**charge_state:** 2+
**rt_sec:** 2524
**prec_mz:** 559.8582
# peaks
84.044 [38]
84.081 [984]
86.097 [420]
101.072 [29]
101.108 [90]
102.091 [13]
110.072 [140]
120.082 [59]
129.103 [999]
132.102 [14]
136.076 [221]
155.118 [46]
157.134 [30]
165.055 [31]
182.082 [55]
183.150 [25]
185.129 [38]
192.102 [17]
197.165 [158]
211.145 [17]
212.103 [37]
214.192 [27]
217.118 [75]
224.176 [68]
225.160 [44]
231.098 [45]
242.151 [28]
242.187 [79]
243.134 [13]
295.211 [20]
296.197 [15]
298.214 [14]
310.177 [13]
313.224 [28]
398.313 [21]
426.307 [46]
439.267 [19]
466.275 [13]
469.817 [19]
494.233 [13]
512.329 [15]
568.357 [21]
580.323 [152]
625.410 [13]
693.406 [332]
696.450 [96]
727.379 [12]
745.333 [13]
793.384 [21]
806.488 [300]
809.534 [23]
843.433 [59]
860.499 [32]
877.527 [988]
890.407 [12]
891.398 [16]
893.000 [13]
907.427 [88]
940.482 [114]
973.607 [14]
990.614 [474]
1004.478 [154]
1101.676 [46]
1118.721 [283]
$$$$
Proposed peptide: KLALINRKY
Est. probability: 99%
Formula: C52H91N15O12
Precursor error: +4.2 ppm
Intensity explained: 62%
Cleavages seen: 8 of 8
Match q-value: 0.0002
From protein: Coatomer subunit alpha (COPA, P53621)
Residues: 600-608
Taxon: Homo sapiens
Observed mass: 1117.702 Da
Marked peaks: 84.081 [imm. K-NH3], 86.097 [imm. L/I], 101.108 [a1], 136.076 [imm. Y], 157.134 [internal-LA-CO], 182.082 [y1], 185.129 [internal-LA], 214.192 [a2], 224.176 [b2-H2O], 225.160 [b2-NH3], 242.187 [b2], 295.211 [b3-H2O], 296.197 [b3-NH3], 298.214 [internal-LAL], 310.177 [y2], 313.224 [b3], 398.313 [a4], 426.307 [b4], 439.267 [y7^2], 466.275 [y3], 512.329 [internal-INRK], 580.323 [y4], 693.406 [y5], 806.488 [y6], 809.534 [b7], 860.499 [y7-NH3], 877.527 [y7], 990.614 [y8]

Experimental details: Sampled organism(s): Homo sapiens. Recorded for this sample: extract: MHC class I immunoprecipitated peptides. Enzyme: none (no digestion step). Note that the instrument was orbitrap.